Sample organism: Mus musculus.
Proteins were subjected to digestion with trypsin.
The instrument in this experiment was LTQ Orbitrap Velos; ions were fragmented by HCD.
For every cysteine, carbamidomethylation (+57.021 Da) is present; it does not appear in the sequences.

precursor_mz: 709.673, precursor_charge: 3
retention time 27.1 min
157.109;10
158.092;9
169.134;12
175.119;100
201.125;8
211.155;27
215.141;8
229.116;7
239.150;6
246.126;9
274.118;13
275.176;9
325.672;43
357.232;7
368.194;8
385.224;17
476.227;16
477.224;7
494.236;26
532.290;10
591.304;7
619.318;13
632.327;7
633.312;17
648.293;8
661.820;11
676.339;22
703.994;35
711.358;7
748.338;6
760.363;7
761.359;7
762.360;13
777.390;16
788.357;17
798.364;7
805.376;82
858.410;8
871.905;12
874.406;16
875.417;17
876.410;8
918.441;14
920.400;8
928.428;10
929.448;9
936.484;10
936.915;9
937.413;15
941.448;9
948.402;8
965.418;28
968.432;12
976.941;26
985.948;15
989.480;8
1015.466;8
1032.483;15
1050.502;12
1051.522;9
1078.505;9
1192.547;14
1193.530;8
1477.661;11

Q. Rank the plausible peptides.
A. RVEFSGECLNLGDRGFDR - 99%

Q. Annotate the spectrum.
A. 157.109 (y1-H2O); 158.092 (y1-NH3); 175.119 (y1); 201.125 (VE-CO internal); 229.116 (VE internal); 239.150 (b2-NH3); 325.672 (y5²⁺); 368.194 (b3-NH3); 385.224 (b3); 476.227 (y4-H2O); 494.236 (y4); 532.290 (b4); 619.318 (b5); 632.327 (y5-H2O); 633.312 (y5-NH3); 661.820 (y11²⁺); 676.339 (b6); 703.994 (parent-NH3³⁺); 748.338 (y6-NH3); 777.390 (a7); 788.357 (b7-NH3); 798.364 (y14²⁺); 805.376 (b7); 871.905 (y15²⁺); 918.441 (y8-NH3); 948.402 (b8-NH3); 965.418 (b8); 968.432 (b17-NH3²⁺); 976.941 (b17²⁺); 985.948 (y17²⁺); 1032.483 (y9-NH3); 1050.502 (a9); 1078.505 (b9); 1192.547 (b10); 1477.661 (b13)

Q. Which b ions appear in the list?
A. b3, b4, b5, b6, b7, b8, b9, b10, b13 and b17.

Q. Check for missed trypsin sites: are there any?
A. n = 2; after R1 and R14.

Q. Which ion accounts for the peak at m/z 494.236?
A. m/z 494.236, ion y4, the last 4 residues (GFDR), charge 1+.